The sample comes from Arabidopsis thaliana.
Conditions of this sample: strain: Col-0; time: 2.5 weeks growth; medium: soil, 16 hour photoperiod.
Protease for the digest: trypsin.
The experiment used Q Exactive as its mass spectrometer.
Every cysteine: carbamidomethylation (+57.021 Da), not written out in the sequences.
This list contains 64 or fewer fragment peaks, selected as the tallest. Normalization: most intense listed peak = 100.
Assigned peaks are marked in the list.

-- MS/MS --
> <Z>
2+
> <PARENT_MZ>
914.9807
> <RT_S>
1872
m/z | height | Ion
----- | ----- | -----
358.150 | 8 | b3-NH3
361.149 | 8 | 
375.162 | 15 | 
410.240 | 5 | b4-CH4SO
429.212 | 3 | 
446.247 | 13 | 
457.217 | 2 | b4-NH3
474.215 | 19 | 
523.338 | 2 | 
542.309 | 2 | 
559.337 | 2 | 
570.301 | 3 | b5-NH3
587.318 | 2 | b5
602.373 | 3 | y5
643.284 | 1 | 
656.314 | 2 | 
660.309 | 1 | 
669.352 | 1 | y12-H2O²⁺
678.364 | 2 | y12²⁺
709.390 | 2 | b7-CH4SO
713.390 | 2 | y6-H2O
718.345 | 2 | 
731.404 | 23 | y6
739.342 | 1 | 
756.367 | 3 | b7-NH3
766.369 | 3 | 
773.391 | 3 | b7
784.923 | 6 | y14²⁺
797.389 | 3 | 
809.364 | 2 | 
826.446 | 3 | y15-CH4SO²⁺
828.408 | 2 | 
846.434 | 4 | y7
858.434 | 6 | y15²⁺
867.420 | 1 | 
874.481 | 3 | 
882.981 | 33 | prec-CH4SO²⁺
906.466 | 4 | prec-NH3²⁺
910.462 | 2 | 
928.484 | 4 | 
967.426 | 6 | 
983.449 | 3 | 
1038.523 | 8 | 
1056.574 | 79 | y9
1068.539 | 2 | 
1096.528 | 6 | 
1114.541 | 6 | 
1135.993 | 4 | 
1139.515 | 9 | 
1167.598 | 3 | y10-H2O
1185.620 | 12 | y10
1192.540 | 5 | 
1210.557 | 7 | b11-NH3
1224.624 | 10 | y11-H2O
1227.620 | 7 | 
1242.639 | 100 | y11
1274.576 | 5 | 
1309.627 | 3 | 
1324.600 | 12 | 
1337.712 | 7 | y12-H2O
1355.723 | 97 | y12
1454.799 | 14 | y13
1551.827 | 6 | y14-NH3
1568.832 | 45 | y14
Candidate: IM[+15.9949]NVLGEPIDERGEIK (99%)
Mods: oxidation on M2
Backbone bonds with an ion: 10 of 15
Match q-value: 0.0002
Residues whose order the peaks leave open: P8-I9, R12-K16